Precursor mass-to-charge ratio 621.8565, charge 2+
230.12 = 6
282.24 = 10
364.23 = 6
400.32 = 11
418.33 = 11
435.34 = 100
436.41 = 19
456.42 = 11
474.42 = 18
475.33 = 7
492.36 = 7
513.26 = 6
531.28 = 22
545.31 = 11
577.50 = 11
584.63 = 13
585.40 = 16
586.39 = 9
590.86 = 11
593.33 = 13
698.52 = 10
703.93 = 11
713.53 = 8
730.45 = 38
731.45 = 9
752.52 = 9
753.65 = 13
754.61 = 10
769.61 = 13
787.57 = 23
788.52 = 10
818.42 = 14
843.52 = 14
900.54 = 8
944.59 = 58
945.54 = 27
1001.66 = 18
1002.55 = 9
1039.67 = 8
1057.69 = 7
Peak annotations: y(4) = 474.42 | y(5) = 545.31 | y(7) = 730.45 | y(8) = 843.52 | y(9) = 944.59 | y(10) = 1057.69 | b(3) = 400.32 | b(4) = 513.26 | b(6) = 698.52 | b(7) = 769.61 | y(10)-H2O = 1039.67 | b(2)-NH3 = 282.24 | b(7)-NH3 = 752.52 | y(4) M+1 = 475.33 | y(7) M+1 = 731.45 | y(9) M+1 = 945.54
Peptide call: (cam)-KITIGQAPTEK
Estimated confidence: about even, 55%
Other contenders: K(cam)ITIGQAPTEK (less likely, 35%)
Too few site-determining ions to place the modification firmly.
Species: Homo sapiens | Precursor neutral mass: 1241.698 Da

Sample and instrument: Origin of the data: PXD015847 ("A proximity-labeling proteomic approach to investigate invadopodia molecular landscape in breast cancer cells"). Organism of origin: Homo sapiens. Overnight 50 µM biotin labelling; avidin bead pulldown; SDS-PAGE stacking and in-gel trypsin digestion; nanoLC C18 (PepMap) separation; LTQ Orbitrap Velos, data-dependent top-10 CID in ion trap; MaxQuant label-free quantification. Sample details: strain: MDA-MB-231; material: cells; extract: avidin pulldown of biotinylated proteins. Protein cleavage by trypsin. The measurements were made on LTQ Orbitrap Velos. Low-resolution MS/MS; allow 0.5 m/z on fragment masses.